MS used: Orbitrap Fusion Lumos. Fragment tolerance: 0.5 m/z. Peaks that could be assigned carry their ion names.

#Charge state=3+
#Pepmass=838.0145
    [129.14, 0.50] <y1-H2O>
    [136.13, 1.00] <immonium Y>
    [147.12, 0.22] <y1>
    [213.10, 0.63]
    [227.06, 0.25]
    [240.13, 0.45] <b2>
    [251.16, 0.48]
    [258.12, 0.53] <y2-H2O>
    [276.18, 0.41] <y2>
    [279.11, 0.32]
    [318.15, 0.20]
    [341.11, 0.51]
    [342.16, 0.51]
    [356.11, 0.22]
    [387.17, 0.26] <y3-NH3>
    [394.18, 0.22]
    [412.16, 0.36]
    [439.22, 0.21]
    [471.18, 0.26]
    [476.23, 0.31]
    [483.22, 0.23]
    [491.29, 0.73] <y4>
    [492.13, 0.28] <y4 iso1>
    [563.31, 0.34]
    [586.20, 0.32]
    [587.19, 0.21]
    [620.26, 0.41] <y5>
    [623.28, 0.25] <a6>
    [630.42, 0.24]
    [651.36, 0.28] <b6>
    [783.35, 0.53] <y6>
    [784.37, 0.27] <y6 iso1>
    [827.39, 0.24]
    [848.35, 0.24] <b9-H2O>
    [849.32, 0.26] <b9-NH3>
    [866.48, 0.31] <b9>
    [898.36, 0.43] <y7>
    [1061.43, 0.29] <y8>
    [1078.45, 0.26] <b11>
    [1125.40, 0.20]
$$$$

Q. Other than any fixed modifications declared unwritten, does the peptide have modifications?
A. Yes, the peptide carries cyclisation to pyroglutamate on the N-terminus.

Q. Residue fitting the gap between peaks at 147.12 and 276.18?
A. The gap is 129.06, which matches glutamate (E), residue mass 129.04.

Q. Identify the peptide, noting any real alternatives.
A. {"[Gln->pyro-Glu]-QKPENAAGSPDEEDYDYESQEK": 0.99}

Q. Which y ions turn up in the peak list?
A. y1, y2, y4, y5, y6, y7 and y8.